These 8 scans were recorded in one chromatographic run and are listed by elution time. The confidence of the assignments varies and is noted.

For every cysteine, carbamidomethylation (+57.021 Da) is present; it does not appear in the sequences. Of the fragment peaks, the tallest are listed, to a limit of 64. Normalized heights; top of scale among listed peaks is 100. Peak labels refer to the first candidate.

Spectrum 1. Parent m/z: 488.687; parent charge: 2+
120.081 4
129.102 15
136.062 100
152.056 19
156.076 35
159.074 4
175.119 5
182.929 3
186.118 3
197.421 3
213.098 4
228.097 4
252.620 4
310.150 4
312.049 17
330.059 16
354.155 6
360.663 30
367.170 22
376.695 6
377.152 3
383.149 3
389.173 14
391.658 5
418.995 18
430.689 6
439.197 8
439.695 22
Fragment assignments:
* 156.076 = y1 +H
* 213.098 = y2 +G
* 310.150 = y3 +P
* 367.170 = y4 +G
* 252.620 = y5++ +H
* 159.074 = b2 +TG
* 360.663 = y7-H3PO4++
* 389.173 = y8-H3PO4++
* 228.097 = b3-H3PO4
* 439.695 = precursor-H3PO4++
* 120.081 = immonium F
Putative IDs:
1. TGS(ph)FHGPGH (very high)

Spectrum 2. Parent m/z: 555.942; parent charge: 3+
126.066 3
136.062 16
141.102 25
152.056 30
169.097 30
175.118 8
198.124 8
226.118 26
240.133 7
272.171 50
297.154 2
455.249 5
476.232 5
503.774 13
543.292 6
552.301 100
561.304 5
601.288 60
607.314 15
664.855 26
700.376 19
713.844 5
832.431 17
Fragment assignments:
* 175.118 = y1 +R
* 272.171 = y2 +P
* 601.288 = y10++
* 713.844 = y12++ +PQ
* 476.232 = y12+++
* 169.097 = b2 +AP
* 240.133 = b3 +A
* 455.249 = y8-H3PO4++
* 503.774 = y9-H3PO4++
* 552.301 = y10-H3PO4++
* 664.855 = y12-H3PO4++
* 700.376 = y13-H3PO4++
* 141.102 = a2
* 198.124 = internal PQ-CO
* 226.118 = internal PQ
* 297.154 = internal APQ
Putative IDs:
1. APAPQPPSLPDRS(ph)PR (high)
2. APAPQPPS(ph)LPDRSPR (very low)

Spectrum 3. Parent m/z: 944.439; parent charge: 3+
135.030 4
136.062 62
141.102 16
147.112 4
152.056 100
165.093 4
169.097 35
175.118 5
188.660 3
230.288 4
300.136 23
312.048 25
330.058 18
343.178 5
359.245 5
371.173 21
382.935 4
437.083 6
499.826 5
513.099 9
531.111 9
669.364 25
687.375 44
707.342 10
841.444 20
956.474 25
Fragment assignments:
* 175.118 = y1 +R
* 687.375 = y7
* 169.097 = b2 +PA
* 300.136 = b3 +M
* 371.173 = b4 +A
* 669.364 = y7-H2O
* 841.444 = y9-H3PO4
* 956.474 = y10-H3PO4
* 141.102 = a2
* 343.178 = a4
Putative IDs:
1. PAMAPGSSHLGAPASTTTAADAT(ph)PSGSLAR (moderate)

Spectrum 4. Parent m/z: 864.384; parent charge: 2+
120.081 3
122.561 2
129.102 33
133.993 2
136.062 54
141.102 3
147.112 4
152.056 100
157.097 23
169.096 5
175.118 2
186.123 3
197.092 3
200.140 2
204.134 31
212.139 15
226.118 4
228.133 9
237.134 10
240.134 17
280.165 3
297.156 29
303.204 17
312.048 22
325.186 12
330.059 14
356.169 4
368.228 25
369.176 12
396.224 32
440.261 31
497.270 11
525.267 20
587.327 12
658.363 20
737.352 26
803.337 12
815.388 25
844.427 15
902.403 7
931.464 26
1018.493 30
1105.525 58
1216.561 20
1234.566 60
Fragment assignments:
* 147.112 = y1 +K
* 204.134 = y2 +G
* 303.204 = y3 +V
* 440.261 = y4 +H
* 587.327 = y5 +F
* 658.363 = y6 +A
* 844.427 = y8 +GE
* 931.464 = y9 +S
* 1018.493 = y10 +S
* 1105.525 = y11 +S
* 1234.566 = y12 +E
* 157.097 = b2 +GV
* 228.133 = b3 +A
* 186.123 = y2-H2O
* 1216.561 = y12-H2O
* 737.352 = y15-H3PO4++
* 297.156 = b4-H3PO4
* 396.224 = b5-H3PO4
* 525.267 = b6-H3PO4
* 129.102 = a2
* 200.140 = a3
* 815.388 = precursor-H3PO4++
* 237.134 = internal HV
* 356.169 = internal AFH
* 120.081 = immonium F
Putative IDs:
1. GVAS(ph)VESSSGEAFHVGK (very high)

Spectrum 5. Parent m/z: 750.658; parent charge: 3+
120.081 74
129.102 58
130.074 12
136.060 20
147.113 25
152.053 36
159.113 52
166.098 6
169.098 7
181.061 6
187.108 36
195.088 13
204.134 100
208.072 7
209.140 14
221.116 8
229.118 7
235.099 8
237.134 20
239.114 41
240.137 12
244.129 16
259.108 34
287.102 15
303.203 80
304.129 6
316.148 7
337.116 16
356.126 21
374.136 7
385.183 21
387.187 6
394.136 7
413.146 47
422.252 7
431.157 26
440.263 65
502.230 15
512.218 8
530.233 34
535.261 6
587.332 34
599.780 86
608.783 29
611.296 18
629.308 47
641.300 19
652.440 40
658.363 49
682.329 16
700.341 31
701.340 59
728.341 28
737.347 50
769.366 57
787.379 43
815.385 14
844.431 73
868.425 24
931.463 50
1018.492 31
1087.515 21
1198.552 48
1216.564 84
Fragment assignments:
* 147.113 = y1 +K
* 204.134 = y2 +G
* 682.329 = b7
* 769.366 = b8 +S
* 1216.564 = b13
* 129.102 = y1-H2O
* 187.108 = y2-NH3
* 1198.552 = b13-H2O
* 120.081 = immonium F
Putative IDs:
1. GFLGSGYSSSATTQQENS(ph)YGK selected as M+1 (low)

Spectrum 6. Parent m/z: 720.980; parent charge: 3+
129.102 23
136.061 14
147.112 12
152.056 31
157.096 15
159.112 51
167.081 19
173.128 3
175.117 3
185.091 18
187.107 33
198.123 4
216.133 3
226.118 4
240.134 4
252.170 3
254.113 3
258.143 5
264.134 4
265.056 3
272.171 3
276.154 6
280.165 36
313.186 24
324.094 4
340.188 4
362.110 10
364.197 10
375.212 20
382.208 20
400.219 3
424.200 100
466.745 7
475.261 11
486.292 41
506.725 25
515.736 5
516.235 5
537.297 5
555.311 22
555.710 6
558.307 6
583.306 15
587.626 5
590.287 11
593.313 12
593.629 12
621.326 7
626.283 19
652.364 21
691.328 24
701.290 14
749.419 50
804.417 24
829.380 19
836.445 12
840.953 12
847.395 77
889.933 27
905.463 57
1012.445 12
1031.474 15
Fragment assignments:
* 147.112 = y1 +K
* 276.154 = y2 +E
* 486.292 = y4 +PL
* 847.395 = y7 +PPS(ph)
* 424.200 = y7++
* 1031.474 = y9 +PS
* 516.235 = y9++
* 187.107 = b2 +VS
* 129.102 = y1-H2O
* 258.143 = y2-H2O
* 555.311 = y5-H3PO4
* 652.364 = y6-H3PO4
* 749.419 = y7-H3PO4
* 829.380 = y7-H2O
* 375.212 = y7-H3PO4++
* 836.445 = y8-H3PO4
* 159.112 = a2
* 157.096 = internal SP-CO
* 167.081 = internal SP-H2O
* 185.091 = internal SP
* 198.123 = internal SK-H2O
* 216.133 = internal SK
* 265.056 = internal S(ph)P
* 313.186 = internal PSK
* 340.188 = internal PLE
* 362.110 = internal PPS(ph)
* 400.219 = internal SPSK
* 701.290 = internal PPS(ph)PLE
Putative IDs:
1. VSPSKS(ph)PSLS(ph)PSPPS(ph)PLEK (low)
2. VSPS(ph)KSPSLS(ph)PSPPS(ph)PLEK (very low)
3. VSPSKSPS(ph)LS(ph)PSPPS(ph)PLEK (very low)
4. VSPSKS(ph)PS(ph)LSPSPPS(ph)PLEK (very low)

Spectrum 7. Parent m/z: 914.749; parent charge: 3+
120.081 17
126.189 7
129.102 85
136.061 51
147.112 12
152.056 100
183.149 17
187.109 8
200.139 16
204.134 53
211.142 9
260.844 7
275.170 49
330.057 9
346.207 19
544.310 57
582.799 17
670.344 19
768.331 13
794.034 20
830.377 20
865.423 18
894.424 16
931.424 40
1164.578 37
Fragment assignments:
* 147.112 = y1 +K
* 204.134 = y2 +G
* 275.170 = y3 +A
* 346.207 = y4 +A
* 544.310 = y6 +PT
* 768.331 = y8 +GS(ph)
* 200.139 = b2 +AK
* 1164.578 = b12
* 582.799 = b12++
* 129.102 = y1-H2O
* 187.109 = y2-NH3
* 670.344 = y8-H3PO4
* 830.377 = y9-H3PO4
* 931.424 = y10-H3PO4
* 183.149 = internal PI-CO
* 211.142 = internal PI
* 120.081 = immonium F
Putative IDs:
1. AKPIGPDDAIDALSSDFTCGS(ph)PTAAGK (high)

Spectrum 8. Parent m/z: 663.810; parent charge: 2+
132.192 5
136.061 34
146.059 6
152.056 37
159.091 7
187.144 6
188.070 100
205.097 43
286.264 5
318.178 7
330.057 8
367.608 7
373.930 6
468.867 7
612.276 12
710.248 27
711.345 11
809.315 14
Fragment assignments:
* 205.097 = y1 +W
* 318.178 = y2 +L
* 710.248 = b5
* 809.315 = b6 +V
* 612.276 = b5-H3PO4
* 711.345 = b6-H3PO4
* 159.091 = immonium W
Putative IDs:
1. VYT(ph)HEVVTLW (high)

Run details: Organism(s): Homo sapiens. Sample details: material: cancer cell line. Proteins were subjected to digestion with trypsin. The peptides were measured on Q Exactive Plus.